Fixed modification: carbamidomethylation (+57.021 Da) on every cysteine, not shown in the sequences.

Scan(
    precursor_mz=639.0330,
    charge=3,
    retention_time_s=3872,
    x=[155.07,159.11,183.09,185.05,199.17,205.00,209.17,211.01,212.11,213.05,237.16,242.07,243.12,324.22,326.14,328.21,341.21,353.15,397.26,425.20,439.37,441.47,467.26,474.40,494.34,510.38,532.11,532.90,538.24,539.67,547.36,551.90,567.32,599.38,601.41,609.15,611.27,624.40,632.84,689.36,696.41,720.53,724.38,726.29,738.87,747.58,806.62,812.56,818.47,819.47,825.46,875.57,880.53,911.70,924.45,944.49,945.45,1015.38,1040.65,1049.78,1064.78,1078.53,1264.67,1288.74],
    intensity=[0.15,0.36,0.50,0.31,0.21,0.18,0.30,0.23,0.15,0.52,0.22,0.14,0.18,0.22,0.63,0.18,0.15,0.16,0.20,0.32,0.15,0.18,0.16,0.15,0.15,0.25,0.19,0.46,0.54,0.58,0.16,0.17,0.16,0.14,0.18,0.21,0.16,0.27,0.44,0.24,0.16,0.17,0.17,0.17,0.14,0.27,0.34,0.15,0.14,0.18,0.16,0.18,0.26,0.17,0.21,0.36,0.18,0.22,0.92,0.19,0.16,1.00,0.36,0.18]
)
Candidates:
* FGVPIIADGGIQTVGHVVK[Label:13C(6)15N(2)], 99%
Mods: a heavy SILAC label on K19
Precursor error: -2.4 ppm
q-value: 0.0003
Source protein: Inosine-5'-monophosphate dehydrogenase 1 (IMPDH1, P20839)
Location: 357-375
Precursor neutral mass: 1914.077 Da
Residues whose order the peaks leave open: F1-G2, P4-I6, A7-D8, G9-I11, T13-V14, G15-H16
Fragment matches:
- b11, 1040.65
- y16^3+, 538.24
- y16^2+, 806.62
- y7, 747.58
- y2-NH3, 237.16
- b2, 205.00
- y13, 1288.74
- y8, 875.57
- y11^2+, 551.90
- y5, 547.36
- y3, 353.15
- y1, 155.07
- a6, 599.38

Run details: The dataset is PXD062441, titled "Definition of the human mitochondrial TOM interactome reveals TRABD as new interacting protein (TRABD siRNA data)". Species: Homo sapiens. SILAC-labelled HEK293 Flp-In T-REx cells, siRNA knockdown for 72 h, equal lysate amounts mixed, urea lysis, reduction/alkylation, tryptic in-solution digestion; Vanquish Neo UHPLC coupled to Orbitrap Ascend Tribrid. Conditions of this sample: strain: HEK293 Flp-In T-REx; material: whole cell lysate; medium: SILAC DMEM high glucose with 10% dialyzed FBS; time: 72 h after siRNA transfection; silac mix: TRABD siRNA versus non-targeting siRNA. The peptides result from digestion with trypsin. Spectra were acquired by HCD fragmentation; the instrument was Orbitrap Ascend. Expect fragment mass errors of up to 0.5 m/z.